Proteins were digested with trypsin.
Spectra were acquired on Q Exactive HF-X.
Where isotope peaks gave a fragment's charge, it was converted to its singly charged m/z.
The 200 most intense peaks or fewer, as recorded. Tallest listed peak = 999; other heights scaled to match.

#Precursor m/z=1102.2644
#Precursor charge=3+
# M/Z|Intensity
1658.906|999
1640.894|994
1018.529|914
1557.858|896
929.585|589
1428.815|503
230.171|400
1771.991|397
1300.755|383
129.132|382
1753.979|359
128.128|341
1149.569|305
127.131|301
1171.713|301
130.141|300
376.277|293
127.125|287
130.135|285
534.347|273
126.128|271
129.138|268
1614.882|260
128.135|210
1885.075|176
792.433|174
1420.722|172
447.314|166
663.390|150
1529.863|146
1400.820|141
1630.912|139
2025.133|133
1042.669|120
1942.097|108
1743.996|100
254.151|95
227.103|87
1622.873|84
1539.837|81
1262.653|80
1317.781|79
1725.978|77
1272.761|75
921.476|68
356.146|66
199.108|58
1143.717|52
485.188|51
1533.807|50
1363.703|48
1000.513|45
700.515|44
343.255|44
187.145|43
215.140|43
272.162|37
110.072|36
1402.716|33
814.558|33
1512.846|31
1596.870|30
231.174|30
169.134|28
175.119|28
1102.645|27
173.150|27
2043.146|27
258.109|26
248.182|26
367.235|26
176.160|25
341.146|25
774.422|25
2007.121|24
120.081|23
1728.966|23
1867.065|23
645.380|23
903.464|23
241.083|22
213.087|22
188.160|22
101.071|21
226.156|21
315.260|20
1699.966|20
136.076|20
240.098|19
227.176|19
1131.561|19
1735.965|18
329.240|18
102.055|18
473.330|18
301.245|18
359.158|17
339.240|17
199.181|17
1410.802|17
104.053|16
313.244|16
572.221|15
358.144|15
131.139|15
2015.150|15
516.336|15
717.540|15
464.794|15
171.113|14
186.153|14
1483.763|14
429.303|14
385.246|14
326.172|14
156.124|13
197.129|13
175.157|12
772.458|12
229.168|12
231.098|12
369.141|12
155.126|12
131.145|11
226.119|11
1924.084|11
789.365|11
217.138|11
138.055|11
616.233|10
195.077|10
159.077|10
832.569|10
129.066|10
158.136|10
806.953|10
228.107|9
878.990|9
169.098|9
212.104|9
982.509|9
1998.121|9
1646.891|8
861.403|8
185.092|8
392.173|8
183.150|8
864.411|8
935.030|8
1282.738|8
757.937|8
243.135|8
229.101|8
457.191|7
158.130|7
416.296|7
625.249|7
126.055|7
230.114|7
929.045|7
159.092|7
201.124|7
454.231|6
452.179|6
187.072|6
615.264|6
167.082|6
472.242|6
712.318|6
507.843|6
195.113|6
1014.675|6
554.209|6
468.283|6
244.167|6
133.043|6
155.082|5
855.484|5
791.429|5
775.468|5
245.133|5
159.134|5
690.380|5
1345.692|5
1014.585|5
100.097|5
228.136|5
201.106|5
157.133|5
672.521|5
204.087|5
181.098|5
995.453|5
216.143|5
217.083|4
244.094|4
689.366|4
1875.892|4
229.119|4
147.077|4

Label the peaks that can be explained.
376.277 -> y1 +K(+229.16) | 447.314 -> y2 +A | 534.347 -> y3 +S | 663.390 -> y4 +E | 792.433 -> y5 +E | 921.476 -> y6 +E | 1018.529 -> y7 +P | 1149.569 -> y8 +M | 1262.653 -> y9 +I | 1363.703 -> y10 +T | 1420.722 -> y11 +G | 1533.807 -> y12 +L | 1646.891 -> y13 +L | 343.255 -> b1 +(+229.16)-L | 700.515 -> b2 +K(+229.16) | 814.558 -> b3 +N | 929.585 -> b4 +D | 1042.669 -> b5 +I | 1171.713 -> b6 +E | 1300.755 -> b7 +E | 1428.815 -> b8 +Q | 1557.858 -> b9 +E | 1658.906 -> b10 +T | 1771.991 -> b11 +L | 1885.075 -> b12 +L | 1942.097 -> b13 +G | 2043.146 -> b14 +T | 429.303 -> y2-H2O | 516.336 -> y3-H2O | 645.380 -> y4-H2O | 774.422 -> y5-H2O | 903.464 -> y6-H2O | 1000.513 -> y7-H2O | 1131.561 -> y8-H2O | 1345.692 -> y10-H2O | 1402.716 -> y11-H2O | 1282.738 -> b7-H2O | 1410.802 -> b8-H2O | 1539.837 -> b9-H2O | 1640.894 -> b10-H2O | 1753.979 -> b11-H2O | 1867.065 -> b12-H2O | 1924.084 -> b13-H2O | 2025.133 -> b14-H2O | 315.260 -> a1 | 672.521 -> a2 | 1014.675 -> a5 | 1143.717 -> a6 | 1272.761 -> a7 | 1400.820 -> a8 | 1529.863 -> a9 | 1630.912 -> a10 | 1743.996 -> a11 | 2015.150 -> a14 | 159.077 -> internal GT | 171.113 -> internal LG | 187.145 -> internal TL-CO | 197.129 -> internal TL-H2O | 199.108 -> internal PE-CO | 199.181 -> internal LL-CO | 201.106 -> internal MP-CO | 201.124 -> internal DI-CO | 213.087 -> internal ET-H2O | 215.140 -> internal TL | 217.083 -> internal ES | 217.138 -> internal IM-CO | 227.103 -> internal PE | 227.176 -> internal LL | 229.101 -> internal MP | 229.119 -> internal DI | 230.114 -> internal EQ-CO | 231.098 -> internal ET | 240.098 -> internal EQ-H2O | 243.135 -> internal IE | 245.133 -> internal IM | 254.151 -> internal LGT-H2O | 258.109 -> internal EQ | 272.162 -> internal LGT | 341.146 -> internal QET-H2O | 356.146 -> internal PEE | 358.144 -> internal MPE | 359.158 -> internal QET | 385.246 -> internal TLLG | 472.242 -> internal QETL | 485.188 -> internal PEEE | 572.221 -> internal PEEES | 101.071 -> imm Q | 102.055 -> imm E | 104.053 -> imm M | 230.171 -> whole tag | 126.128 -> reporter ion | 127.125 -> reporter ion | 127.131 -> reporter ion | 128.128 -> reporter ion | 128.135 -> reporter ion | 129.132 -> reporter ion | 129.138 -> reporter ion | 130.135 -> reporter ion | 130.141 -> reporter ion | 131.139 -> reporter ion | 131.145 -> reporter ion | 216.143 -> internal TL 13C | 228.107 -> internal PE 13C | 231.174 -> whole tag 13C

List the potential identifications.
(+229.16)-LK(+229.16)NDIEEQETLLGTIMPEEESAK(+229.16) [0.99]

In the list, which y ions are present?
y1, y2, y3, y4, y5, y6, y7, y8, y9, y10, y11, y12 and y13.

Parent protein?
DNA repair protein RAD50 (RAD50, Q92878), residues 764 to 786.

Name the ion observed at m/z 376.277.
The ion y1 accounts for m/z 376.277: the last residue (K), charge 1+.